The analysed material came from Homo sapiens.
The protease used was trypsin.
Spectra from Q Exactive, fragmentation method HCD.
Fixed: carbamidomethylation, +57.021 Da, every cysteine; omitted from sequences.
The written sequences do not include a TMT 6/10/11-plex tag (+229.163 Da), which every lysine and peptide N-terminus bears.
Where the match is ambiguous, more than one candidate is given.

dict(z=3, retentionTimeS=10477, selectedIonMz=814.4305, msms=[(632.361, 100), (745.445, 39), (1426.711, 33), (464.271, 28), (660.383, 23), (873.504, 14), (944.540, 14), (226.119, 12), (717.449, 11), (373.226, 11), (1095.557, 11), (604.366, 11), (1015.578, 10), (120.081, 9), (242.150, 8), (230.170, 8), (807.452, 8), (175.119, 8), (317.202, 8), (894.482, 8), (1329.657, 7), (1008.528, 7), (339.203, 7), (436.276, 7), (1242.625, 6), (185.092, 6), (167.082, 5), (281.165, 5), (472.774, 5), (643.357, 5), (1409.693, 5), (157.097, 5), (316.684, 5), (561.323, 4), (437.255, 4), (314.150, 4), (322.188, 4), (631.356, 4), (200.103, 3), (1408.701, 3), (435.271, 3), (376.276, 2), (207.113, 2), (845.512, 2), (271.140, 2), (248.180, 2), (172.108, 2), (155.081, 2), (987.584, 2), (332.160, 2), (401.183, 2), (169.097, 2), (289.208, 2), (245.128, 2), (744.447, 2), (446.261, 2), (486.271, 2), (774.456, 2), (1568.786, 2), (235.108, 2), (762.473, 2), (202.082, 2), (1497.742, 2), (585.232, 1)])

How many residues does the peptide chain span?
Number of residues: 20.

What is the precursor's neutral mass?
2440.270 Da, obtained as 3 × (m/z − 1.00728).

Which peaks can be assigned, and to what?
175.12  y1
322.19  y2
435.27  y3
660.38  y5
807.45  y6
894.48  y7
1008.53  y8
1095.56  y9
1242.63  y10
1329.66  y11
1426.71  y12
1497.74  y13
1568.79  y14
317.20  b1
464.27  b2
561.32  b3
632.36  b4
745.45  b5
873.50  b6
944.54  b7
1015.58  b8
643.36  y5-NH3
1408.70  y12-H2O
1409.69  y12-NH3
446.26  b2-H2O
289.21  a1
436.28  a2
604.37  a4
717.45  a5
845.51  a6
987.58  a8
157.10  internal PS-CO
167.08  internal PS-H2O
169.10  internal PA
172.11  internal QA-CO
185.09  internal PS
200.10  internal QA
202.08  internal SN
207.11  internal SF-CO
226.12  internal PQ
235.11  internal SF
242.15  internal IQ
245.13  internal FP
271.14  internal QAA
314.15  internal PSF-H2O
332.16  internal PSF
339.20  internal PQI
486.27  internal FPQI
120.08  Imm-F
230.17  cleaved tag

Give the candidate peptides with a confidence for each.
SFPAIQAAPSFSNSFPQIFR - high, 99%

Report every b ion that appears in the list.
b1, b2, b3, b4, b5, b6, b7 and b8.